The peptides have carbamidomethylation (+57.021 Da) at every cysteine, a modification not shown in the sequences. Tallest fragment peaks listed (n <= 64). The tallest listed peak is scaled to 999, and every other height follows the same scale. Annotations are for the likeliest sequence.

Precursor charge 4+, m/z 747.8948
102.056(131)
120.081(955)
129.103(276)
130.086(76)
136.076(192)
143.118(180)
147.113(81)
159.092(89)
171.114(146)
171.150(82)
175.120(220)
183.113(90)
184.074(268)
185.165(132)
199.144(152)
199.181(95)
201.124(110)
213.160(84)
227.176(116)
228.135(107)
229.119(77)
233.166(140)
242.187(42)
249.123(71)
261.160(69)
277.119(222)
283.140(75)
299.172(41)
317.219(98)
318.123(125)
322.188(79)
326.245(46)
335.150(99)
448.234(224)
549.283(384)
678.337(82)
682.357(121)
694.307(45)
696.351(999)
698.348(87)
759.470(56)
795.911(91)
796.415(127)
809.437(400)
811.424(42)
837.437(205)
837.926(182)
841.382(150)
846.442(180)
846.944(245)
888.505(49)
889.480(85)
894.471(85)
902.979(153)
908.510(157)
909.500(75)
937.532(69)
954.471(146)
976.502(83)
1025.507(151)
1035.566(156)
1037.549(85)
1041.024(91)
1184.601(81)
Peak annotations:
m/z 175.12: y1 +R
m/z 335.15: y2 +C
m/z 448.23: y3 +L
m/z 549.28: y4 +T
m/z 696.35: y5 +F
m/z 809.44: y6 +L
m/z 908.51: y7 +V
m/z 1037.55: y8 +E
m/z 1184.60: y9 +F
m/z 242.19: b2 +LK
m/z 682.36: b13^2
m/z 795.91: b15^2 +LN
m/z 846.44: b16^2 +T
m/z 902.98: b17^2 +L
m/z 976.50: b18^2 +F
m/z 1041.02: b19^2 +E
m/z 318.12: y2-NH3
m/z 678.34: y5-H2O
m/z 1025.51: b10-NH3
m/z 837.44: b16-H2O^2
m/z 837.93: b16-NH3^2
m/z 894.47: b17-NH3^2
m/z 143.12: int. GL-CO
m/z 171.11: int. GL
m/z 185.17: int. VL-CO
m/z 201.12: int. EV-CO
m/z 213.16: int. VL
m/z 228.14: int. LN
m/z 229.12: int. EV
m/z 233.17: int. LF-CO
m/z 249.12: int. FT
m/z 261.16: int. LF
m/z 277.12: int. FE
m/z 299.17: int. ALN
m/z 322.19: int. LHA
m/z 102.06: E immonium
m/z 120.08: F immonium
m/z 796.42: b15^2 isotope
m/z 846.94: b16^2 isotope
Best match: LKGENGLNDTLHALNTLFEVLFTLCR, confident
Modifications: only the fixed ones
Elemental formula: C133H214N36O40S
Calculated monoisotopic mass: 2987.5539 Da
Mass error: -1.3 ppm
Share of listed intensity explained: 73%
Cleavages seen: 13 of 25
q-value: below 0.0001
Protein match: Isoleucine--tRNA ligase, cytoplasmic (NCU03575, Q1K4T0)
Neutral mass: 2987.550 Da
Order not shown by the fragments: L1-K2, G3-A13, L14-N15

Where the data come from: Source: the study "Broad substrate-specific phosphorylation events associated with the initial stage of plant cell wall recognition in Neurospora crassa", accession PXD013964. Material from Neurospora crassa was analysed. Conditions of this sample: strain: FGSC 2489; genotype: wild type; medium: Vogel's salts, pre-grown on 2% sucrose; treatment: D-xylose; dose: 2 mM; time: 2 minute. Proteins were digested with trypsin. Source instrument: Q Exactive.